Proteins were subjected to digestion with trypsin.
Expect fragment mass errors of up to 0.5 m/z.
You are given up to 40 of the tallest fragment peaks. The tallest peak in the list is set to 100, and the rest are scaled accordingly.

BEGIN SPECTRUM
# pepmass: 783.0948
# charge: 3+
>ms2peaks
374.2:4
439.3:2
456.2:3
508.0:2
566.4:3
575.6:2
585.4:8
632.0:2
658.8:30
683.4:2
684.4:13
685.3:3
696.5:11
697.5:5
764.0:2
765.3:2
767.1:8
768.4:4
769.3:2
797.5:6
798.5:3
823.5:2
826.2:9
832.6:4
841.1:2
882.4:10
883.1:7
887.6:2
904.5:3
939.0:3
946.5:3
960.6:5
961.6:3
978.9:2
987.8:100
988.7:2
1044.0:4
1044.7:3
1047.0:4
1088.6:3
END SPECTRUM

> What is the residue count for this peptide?
A total of 20 residues.

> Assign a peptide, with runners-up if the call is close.
EMLPILDK[Label:13C(6)15N(2)]PTIQYIVEEAAR[Label:13C(6)15N(4)]
Confidence in the match: confident, 99%

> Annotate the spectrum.
987.8  y17++
658.8  y17+++
684.4  y6
696.5  y18+++
882.4  y15++ or b15++
826.2  y14++
585.4  y5
797.5  y7
960.6  y8
832.6  b14++
374.2  b3
768.4  y13++
939.0  y16++
566.4  b5-H2O
685.3  y6 isotope
961.6  y8 isotope
798.5  y7 isotope
946.5  b16++
1088.6  y9
456.2  y4
439.3  y4-NH3